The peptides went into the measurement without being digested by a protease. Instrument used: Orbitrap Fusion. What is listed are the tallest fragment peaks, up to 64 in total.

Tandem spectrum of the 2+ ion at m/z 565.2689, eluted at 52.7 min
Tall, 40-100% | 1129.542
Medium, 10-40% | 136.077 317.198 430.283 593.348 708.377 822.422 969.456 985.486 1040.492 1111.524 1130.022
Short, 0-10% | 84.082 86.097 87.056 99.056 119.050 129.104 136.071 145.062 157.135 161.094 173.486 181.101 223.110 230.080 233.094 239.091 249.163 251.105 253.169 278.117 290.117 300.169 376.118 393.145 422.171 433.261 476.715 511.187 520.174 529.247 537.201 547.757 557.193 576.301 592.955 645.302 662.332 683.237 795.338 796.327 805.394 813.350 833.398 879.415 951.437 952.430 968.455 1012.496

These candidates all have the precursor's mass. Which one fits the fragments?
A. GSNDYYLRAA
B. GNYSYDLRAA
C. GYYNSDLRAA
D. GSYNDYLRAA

Option D.

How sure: 0.99
Annotated peaks: {"86.097": "imm. L/I", "87.056": "imm. N", "136.077": "imm. Y", "145.062": "b_2", "161.094": "y_2", "223.110": "internal SY-28", "230.080": "internal ND", "233.094": "internal SY-18", "251.105": "internal SY", "278.117": "internal YN", "290.117": "b_3-18", "300.169": "y_3-17", "317.198": "y_3", "393.145": "internal YND", "422.171": "b_4", "430.283": "y_4", "433.261": "internal YLR", "476.715": "b_8-17(2+)", "520.174": "b_5-17", "537.201": "b_5", "593.348": "y_5", "683.237": "b_6-17", "708.377": "y_6", "795.338": "b_7-18", "796.327": "b_7-17", "805.394": "y_7-17", "813.350": "b_7", "822.422": "y_7", "951.437": "b_8-18", "952.430": "b_8-17", "968.455": "y_8-17", "969.456": "b_8", "985.486": "y_8", "1012.496": "a_9", "1040.492": "b_9", "1129.542": "precursor"}